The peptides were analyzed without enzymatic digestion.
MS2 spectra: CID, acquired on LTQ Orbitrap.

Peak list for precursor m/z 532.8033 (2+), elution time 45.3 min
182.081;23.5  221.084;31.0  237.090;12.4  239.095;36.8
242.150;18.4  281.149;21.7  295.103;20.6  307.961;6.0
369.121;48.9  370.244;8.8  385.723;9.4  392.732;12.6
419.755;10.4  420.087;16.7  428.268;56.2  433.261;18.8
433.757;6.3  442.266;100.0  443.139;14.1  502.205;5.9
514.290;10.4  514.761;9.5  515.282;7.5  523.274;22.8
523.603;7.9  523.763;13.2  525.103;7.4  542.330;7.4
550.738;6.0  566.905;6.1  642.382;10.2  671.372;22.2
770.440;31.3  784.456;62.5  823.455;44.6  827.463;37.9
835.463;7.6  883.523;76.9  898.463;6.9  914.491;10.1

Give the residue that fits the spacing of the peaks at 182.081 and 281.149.
Peak-to-peak difference 99.068; matches valine (V), residue mass 99.068.

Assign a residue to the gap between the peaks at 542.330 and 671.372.
Observed 129.042, residue mass 129.043, matched to glutamate (E).

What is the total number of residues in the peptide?
9 residues.

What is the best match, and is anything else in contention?
IQKTAEIVY
Assignment confidence: 99%

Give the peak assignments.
[(182.08, "y1+"), (242.15, "b2+"), (281.15, "y2+"), (370.24, "b3+"), (392.73, "b7++"), (433.26, "b8-H2O++"), (433.76, "b8-NH3++"), (442.27, "b8++"), (523.27, "y4+"), (542.33, "b5+"), (671.37, "b6+"), (784.46, "b7+"), (823.46, "y7+"), (883.52, "b8+")]

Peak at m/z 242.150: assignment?
Ion: b2+. m/z: 242.150. Corresponds to the first 2 residues (IQ), charge 1+.

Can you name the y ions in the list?
y1, y2, y4 and y7.

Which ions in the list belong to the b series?
b2, b3, b5, b6, b7 and b8.

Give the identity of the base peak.
You are looking at b8++ at m/z 442.266, which corresponds to the first 8 residues (IQKTAEIV), charge 2+.